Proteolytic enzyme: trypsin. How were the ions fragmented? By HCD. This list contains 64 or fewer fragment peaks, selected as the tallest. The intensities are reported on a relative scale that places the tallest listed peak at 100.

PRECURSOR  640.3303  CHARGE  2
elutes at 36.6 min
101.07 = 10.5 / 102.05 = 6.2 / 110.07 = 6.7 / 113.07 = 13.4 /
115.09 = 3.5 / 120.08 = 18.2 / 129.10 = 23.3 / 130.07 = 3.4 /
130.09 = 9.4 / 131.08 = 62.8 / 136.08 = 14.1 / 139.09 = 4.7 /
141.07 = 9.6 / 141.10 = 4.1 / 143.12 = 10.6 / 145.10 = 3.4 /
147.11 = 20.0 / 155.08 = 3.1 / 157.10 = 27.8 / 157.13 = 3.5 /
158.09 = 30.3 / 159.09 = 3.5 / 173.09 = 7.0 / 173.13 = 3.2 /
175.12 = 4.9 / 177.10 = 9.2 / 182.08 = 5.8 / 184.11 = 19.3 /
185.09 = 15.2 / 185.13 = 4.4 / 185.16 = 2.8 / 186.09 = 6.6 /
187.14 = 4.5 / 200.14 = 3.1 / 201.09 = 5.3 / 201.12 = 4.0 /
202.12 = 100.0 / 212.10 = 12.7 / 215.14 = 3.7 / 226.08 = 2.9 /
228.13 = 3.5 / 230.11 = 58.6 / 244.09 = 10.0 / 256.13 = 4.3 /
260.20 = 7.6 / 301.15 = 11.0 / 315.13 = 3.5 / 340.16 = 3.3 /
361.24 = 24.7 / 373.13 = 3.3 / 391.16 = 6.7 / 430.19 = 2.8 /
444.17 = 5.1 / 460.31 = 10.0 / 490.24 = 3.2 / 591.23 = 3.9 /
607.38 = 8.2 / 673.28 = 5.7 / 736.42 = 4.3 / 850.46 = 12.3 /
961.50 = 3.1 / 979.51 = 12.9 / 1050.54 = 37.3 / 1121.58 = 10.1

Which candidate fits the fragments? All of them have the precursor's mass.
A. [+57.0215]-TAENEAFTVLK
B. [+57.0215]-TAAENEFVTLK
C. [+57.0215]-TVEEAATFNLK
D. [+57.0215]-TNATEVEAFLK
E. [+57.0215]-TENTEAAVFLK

Answer: B
The counts of b and y ions that match are 8 for A, 14 for B, 3 for C, 3 for D and 3 for E.

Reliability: good, 85%
Peak labels: [(102.05, "immonium E"), (120.08, "immonium F"), (129.10, "y1-H2O"), (130.09, "y1-NH3"), (131.08, "a1"), (147.11, "y1"), (173.09, "internal AE-CO"), (173.13, "internal VT-CO"), (187.14, "internal TL-CO"), (201.09, "internal AE"), (201.12, "internal VT"), (202.12, "a2"), (212.10, "b2-H2O"), (215.14, "internal TL"), (226.08, "internal EN-H2O"), (230.11, "b2"), (244.09, "internal EN"), (260.20, "y2"), (301.15, "b3"), (315.13, "internal AEN"), (361.24, "y3"), (373.13, "internal ENE"), (391.16, "internal NEF"), (430.19, "b4"), (444.17, "internal AENE"), (460.31, "y4"), (607.38, "y5"), (673.28, "b6"), (736.42, "y6"), (850.46, "y7"), (961.50, "y8-H2O"), (979.51, "y8"), (1050.54, "y9"), (1121.58, "y10")]